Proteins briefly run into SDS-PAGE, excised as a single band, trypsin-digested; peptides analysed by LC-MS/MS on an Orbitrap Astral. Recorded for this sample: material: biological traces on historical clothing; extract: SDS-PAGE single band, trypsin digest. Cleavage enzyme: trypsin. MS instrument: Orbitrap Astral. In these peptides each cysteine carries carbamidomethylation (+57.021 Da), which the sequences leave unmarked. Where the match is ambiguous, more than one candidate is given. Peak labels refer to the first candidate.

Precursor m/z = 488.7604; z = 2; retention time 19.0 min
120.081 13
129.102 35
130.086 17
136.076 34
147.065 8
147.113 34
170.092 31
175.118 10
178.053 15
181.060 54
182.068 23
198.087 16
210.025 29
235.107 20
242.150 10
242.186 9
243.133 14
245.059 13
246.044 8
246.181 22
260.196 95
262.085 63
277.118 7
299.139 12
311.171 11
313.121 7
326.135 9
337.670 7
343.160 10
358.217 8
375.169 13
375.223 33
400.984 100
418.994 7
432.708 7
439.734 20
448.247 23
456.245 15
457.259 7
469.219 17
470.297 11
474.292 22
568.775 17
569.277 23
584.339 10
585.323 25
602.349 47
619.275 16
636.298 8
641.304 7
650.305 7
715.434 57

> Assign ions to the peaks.
147.11 y1, 260.20 y2, 375.22 y3, 474.29 y4, 602.35 y5, 715.43 y6, 358.22 y6(2+), 262.09 b2, 375.17 b3, 129.10 y1-18, 130.09 y1-17, 242.19 y2-18, 584.34 y5-18, 585.32 y5-17, 198.09 b2-64, 245.06 b2-17, 311.17 b3-64, 343.16 internal-QVD, 456.25 internal-IQVD

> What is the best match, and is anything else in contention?
NM(ox)IQVDLK
Match confidence: almost certain, 99%

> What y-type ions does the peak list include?
y1, y2, y3, y4, y5 and y6.

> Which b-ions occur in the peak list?
b2 and b3.

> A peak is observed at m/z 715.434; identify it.
At m/z 715.434: y6, corresponding to the last 6 residues (IQVDLK), charge 1+.

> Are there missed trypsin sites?
No, none.